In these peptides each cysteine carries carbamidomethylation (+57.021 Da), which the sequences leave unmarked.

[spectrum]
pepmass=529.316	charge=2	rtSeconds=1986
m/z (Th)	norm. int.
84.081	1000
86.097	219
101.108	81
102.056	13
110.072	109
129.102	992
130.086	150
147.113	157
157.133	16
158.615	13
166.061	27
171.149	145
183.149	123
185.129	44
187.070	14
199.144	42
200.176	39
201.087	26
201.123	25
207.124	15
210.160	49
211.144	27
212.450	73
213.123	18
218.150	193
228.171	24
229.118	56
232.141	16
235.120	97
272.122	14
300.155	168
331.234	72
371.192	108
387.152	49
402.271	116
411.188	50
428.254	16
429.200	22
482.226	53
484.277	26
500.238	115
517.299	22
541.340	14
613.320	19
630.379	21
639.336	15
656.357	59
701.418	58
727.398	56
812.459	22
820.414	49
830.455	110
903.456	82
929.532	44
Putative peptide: KVEALDALAK - 99%
PTMs: none
Elemental formula: C47H84N12O15
Calculated monoisotopic mass: 1056.6179 Da
Explained intensity: 75%
Precursor neutral mass: 1056.617 Da
Stretches of unproven order: none
Assigned peaks:
84.08 → immonium K-NH3
86.10 → immonium L/I
101.11 → a1
102.06 → immonium E
129.10 → y1-H2O
130.09 → y1-NH3
147.11 → y1
200.18 → a2
201.12 → y2-NH3
210.16 → b2-H2O
211.14 → b2-NH3
218.15 → y2
228.17 → b2
300.16 → internal-VEA
331.23 → y3
371.19 → internal-ALDA
402.27 → y4
428.25 → b4
429.20 → internal-EALD
517.30 → y5
541.34 → b5
630.38 → y6
639.34 → b6-NH3
656.36 → b6
701.42 → y7
727.40 → b7
812.46 → y8-H2O
830.46 → y8
929.53 → y9

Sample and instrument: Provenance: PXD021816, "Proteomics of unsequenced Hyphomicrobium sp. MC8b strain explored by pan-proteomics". Species of origin: Hyphomicrobium sp. MC8b. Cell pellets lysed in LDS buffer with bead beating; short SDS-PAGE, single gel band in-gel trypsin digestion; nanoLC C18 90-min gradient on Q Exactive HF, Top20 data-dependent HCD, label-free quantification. Experimental condition: strain: MC8b; material: cells; medium: mineral minimal medium; time: exponential phase; genome: PRJEB40967. enzyme=trypsin. Instrument of acquisition: Q Exactive HF.